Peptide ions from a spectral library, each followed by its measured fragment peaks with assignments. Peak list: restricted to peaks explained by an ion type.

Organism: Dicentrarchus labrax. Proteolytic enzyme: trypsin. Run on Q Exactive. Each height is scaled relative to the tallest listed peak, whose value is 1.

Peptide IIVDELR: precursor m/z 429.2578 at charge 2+
> mz 86.097, rel 1.00, ion imm(L/I)
> mz 199.180, rel 0.45, ion a2
> mz 631.340, rel 0.31, ion y5
> mz 288.202, rel 0.12, ion y2
> mz 227.175, rel 0.12, ion b2
> mz 417.245, rel 0.12, ion y3
> mz 532.272, rel 0.08, ion y4
> mz 175.119, rel 0.07, ion y1
> mz 72.081, rel 0.05, ion imm(V)
> mz 744.424, rel 0.05, ion y6
> mz 344.145, rel 0.02, ion internal VDE
> mz 271.176, rel 0.02, ion y2-NH3
> mz 158.092, rel 0.02, ion y1-NH3
> mz 215.103, rel 0.02, ion internal VD
> mz 614.314, rel 0.01, ion y5-NH3
Conf.: firm, 98%

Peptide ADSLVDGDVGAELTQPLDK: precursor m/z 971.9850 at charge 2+
> mz 472.276, rel 1.00, ion y4
> mz 1071.564, rel 0.41, ion y10
> mz 369.176, rel 0.38, ion b4-H2O
> mz 1457.712, rel 0.35, ion y14
> mz 387.188, rel 0.32, ion b4
> mz 256.093, rel 0.31, ion b3-H2O
> mz 274.104, rel 0.29, ion b3
> mz 201.123, rel 0.25, ion internal SL
> mz 1170.639, rel 0.24, ion y11
> mz 262.139, rel 0.22, ion y2
> mz 1342.690, rel 0.22, ion y13
> mz 943.510, rel 0.21, ion y8
> mz 359.193, rel 0.18, ion a4
> mz 173.128, rel 0.18, ion internal SL-CO
> mz 814.464, rel 0.18, ion y7
> mz 326.171, rel 0.15, ion internal PLD
> mz 583.310, rel 0.14, ion y5-NH3
> mz 486.255, rel 0.11, ion b5
> mz 147.113, rel 0.11, ion y1
> mz 701.383, rel 0.10, ion y6
Conf.: firm, 99%

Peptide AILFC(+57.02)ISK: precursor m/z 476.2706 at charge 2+
> mz 157.134, rel 1.00, ion a2
> mz 86.097, rel 0.96, ion imm(L/I)
> mz 185.128, rel 0.32, ion b2
> mz 421.190, rel 0.17, ion internal LFC(+57.02)
> mz 507.259, rel 0.14, ion y4
> mz 654.327, rel 0.14, ion y5
> mz 767.411, rel 0.13, ion y6
> mz 234.145, rel 0.10, ion y2
> mz 120.081, rel 0.08, ion imm(F)
> mz 233.165, rel 0.08, ion internal LF-CO
> mz 308.106, rel 0.08, ion internal FC(+57.02)
> mz 347.228, rel 0.08, ion y3
> mz 133.043, rel 0.06, ion imm(C(cam))
> mz 261.160, rel 0.05, ion internal LF
> mz 199.180, rel 0.05, ion internal IL-CO
> mz 246.127, rel 0.04, ion internal C(+57.02)I-CO
> mz 147.113, rel 0.04, ion y1
> mz 129.102, rel 0.04, ion y1-H2O
> mz 84.081, rel 0.03, ion imm(K-NH3)
> mz 216.134, rel 0.03, ion y2-H2O
> mz 361.153, rel 0.03, ion internal C(+57.02)IS
> mz 274.122, rel 0.02, ion internal C(+57.02)I
> mz 227.175, rel 0.02, ion internal IL
> mz 201.123, rel 0.02, ion internal IS
> mz 298.212, rel 0.02, ion b3
> mz 130.086, rel 0.02, ion y1-NH3
> mz 343.143, rel 0.01, ion internal C(+57.02)IS-H2O
> mz 534.271, rel 0.01, ion internal ILFC(+57.02)
> mz 508.222, rel 0.01, ion internal FC(+57.02)IS
> mz 384.210, rel 0.01, ion y6 2+
Conf.: firm, 99%

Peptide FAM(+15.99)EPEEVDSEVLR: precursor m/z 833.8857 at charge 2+
> mz 1172.578, rel 1.00, ion y10
> mz 603.345, rel 0.29, ion y5
> mz 120.081, rel 0.23, ion imm(F)
> mz 366.148, rel 0.20, ion b3
> mz 175.119, rel 0.16, ion y1
> mz 277.085, rel 0.15, ion internal M(+15.99)E
> mz 1301.618, rel 0.13, ion y11
> mz 817.439, rel 0.13, ion y7
> mz 219.113, rel 0.13, ion b2
> mz 946.486, rel 0.11, ion y8
> mz 718.369, rel 0.10, ion y6
> mz 586.794, rel 0.10, ion y10 2+
> mz 302.149, rel 0.08, ion b3-CH4SO
> mz 229.118, rel 0.08, ion internal EV
> mz 1283.610, rel 0.08, ion y11-H2O
> mz 259.074, rel 0.08, ion internal M(+15.99)E-H2O
> mz 227.103, rel 0.06, ion internal EP
Conf.: firm, 99%